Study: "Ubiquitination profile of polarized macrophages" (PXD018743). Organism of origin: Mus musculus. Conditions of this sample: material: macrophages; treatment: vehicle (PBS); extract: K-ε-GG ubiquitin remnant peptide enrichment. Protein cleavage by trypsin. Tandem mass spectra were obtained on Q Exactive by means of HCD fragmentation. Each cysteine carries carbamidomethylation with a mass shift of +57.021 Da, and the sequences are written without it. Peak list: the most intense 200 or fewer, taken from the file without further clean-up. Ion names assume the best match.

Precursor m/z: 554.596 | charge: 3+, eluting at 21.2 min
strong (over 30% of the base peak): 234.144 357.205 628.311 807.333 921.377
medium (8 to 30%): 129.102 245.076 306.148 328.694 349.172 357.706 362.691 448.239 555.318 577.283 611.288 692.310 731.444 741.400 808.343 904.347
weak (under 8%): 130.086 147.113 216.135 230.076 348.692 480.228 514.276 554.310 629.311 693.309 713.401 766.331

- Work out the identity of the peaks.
  147.11 y1 +K
234.14 y2 +S
349.17 y3 +D
448.24 y4 +V
577.28 y5 +E
692.31 y6 +D
807.33 y7 +D
921.38 y8 +N
514.28 b3 +RK(gg)D
628.31 b4 +N
741.40 b5 +L
129.10 y1-H2O
130.09 y1-NH3
216.14 y2-H2O
904.35 y8-NH3
611.29 b4-NH3
306.15 b4-NH3²⁺
362.69 b5-NH3²⁺
713.40 a5
230.08 int(DN)
245.08 int(DE)
629.31 b4 isotope
693.31 y6 isotope
808.34 y7 isotope

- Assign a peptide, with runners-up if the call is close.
  RK(gg)DNLNDDEVDSK, firm